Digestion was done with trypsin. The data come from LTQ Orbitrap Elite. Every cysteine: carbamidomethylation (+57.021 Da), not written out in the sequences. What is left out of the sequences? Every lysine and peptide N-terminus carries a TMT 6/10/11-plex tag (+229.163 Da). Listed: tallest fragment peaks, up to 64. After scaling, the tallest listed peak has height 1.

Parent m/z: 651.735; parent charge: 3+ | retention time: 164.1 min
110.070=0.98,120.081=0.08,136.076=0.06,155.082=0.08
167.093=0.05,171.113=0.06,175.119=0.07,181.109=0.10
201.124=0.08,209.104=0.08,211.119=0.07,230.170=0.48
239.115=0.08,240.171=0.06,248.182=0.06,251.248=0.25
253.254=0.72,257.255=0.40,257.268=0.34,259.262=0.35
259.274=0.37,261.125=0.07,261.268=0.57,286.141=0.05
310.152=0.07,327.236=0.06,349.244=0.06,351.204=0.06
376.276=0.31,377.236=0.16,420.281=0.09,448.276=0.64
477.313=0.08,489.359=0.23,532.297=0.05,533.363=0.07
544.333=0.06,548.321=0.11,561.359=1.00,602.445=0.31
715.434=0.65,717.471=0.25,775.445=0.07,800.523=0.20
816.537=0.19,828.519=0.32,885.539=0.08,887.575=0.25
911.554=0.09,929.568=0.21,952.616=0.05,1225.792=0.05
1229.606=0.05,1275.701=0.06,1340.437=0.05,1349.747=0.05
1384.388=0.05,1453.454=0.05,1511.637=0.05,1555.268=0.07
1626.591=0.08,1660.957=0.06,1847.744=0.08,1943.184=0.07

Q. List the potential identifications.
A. FALPGITHAVDLLK [0.99]

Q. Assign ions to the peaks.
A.
110.070 H immonium
120.081 F immonium
155.082 int. PG
171.113 int. GI
181.109 int. HA-CO
209.104 int. HA
211.119 int. TH-CO
230.170 cleaved tag
239.115 int. TH
286.141 int. AVD
310.152 int. THA
349.244 a1
376.276 y1
377.236 b1
420.281 a2
448.276 b2
489.359 y2
533.363 a3
561.359 b3
602.445 y3
715.434 b5
717.471 y4
800.523 a6
816.537 y5
828.519 b6
887.575 y6
911.554 b7-H2O
929.568 b7

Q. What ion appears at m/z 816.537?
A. At m/z 816.537 the ion is y5, which denotes the last 5 residues (VDLLK), charge 1+.

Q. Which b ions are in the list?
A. b1, b2, b3, b5, b6 and b7.